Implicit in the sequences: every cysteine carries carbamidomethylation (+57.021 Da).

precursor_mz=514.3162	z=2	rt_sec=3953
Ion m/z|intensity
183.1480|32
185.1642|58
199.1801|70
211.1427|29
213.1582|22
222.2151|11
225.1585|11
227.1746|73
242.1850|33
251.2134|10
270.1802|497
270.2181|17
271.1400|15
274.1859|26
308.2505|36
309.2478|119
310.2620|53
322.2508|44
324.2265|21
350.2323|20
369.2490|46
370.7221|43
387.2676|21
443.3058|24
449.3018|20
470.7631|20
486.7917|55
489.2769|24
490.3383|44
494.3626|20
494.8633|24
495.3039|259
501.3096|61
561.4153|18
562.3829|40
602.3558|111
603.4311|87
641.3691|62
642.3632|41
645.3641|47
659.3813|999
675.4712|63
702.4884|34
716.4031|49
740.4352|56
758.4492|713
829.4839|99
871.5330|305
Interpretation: (+43.01)-ILVGTNLVR, 99%
Modified residues: carbamylation on the N-terminus
Monoisotopic mass: 1026.6186 Da
Explained intensity: 65%
From protein: Vacuolar protein sorting-associated protein 35 (VPS35, Q96QK1)
Position in protein: 218-226
Residues the ladder does not order: V8-R9
Fragment assignments:
659.3813,y6
758.4492,y7
270.1802,b2
871.5330,y8
602.3558,y5
501.3096,y4
185.1642,int LV-CO
740.4352,y7-H2O
369.2490,b3
370.7221,y7-H2O++
242.1850,a2
274.1859,y2
213.1582,int LV
387.2676,y3

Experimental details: The sample was sourced from Homo sapiens. Recorded for this sample: strain: BT-474; material: cultured breast cancer cells; extract: full proteome, hydrophilic strong anion exchange fractionation; fraction: 1. The sample was digested using trypsin. Fragmentation used: HCD.